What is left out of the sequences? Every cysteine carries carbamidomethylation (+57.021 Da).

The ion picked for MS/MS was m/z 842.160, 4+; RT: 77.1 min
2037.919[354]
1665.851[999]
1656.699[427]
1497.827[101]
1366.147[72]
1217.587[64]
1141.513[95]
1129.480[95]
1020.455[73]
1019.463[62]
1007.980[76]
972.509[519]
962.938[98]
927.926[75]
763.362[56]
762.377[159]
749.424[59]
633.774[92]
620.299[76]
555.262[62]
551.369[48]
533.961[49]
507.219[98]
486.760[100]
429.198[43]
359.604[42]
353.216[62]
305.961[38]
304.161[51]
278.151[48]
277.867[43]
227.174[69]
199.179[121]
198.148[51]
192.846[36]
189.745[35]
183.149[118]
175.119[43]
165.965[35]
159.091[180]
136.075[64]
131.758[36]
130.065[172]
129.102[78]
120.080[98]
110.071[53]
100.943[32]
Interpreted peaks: 110.07 immonium H | 120.08 immonium F | 129.10 y1-H2O | 136.08 immonium Y | 159.09 immonium W | 278.15 y2 | 353.22 internal PIAA | 486.76 y9^2+ | 507.22 y4 | 620.30 y5 | 633.77 b10^2+ | 762.38 y7 | 972.51 y9 | 1019.46 b17^2+ | 1129.48 b9 | 1656.70 b13 | 2037.92 b17
Plausible peptides: {"DFRDYLMSTHFWGPVANWGLPIAAINDMK": "highly likely, 90%"}
PTMs: none | Molecular formula: C156H225N39O41S2 | Theoretical neutral mass: 3364.6162 Da | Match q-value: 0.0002 | Order not shown by the fragments: D1-T9, F11-G13, P14-N17, W18-L20, P21-I22, N26-D27, M28-K29

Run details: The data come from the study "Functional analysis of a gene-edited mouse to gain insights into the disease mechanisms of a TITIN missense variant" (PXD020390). Sampled organism(s): Mus musculus. The sample: material: heart. Digest: trypsin. MS instrument: Q Exactive.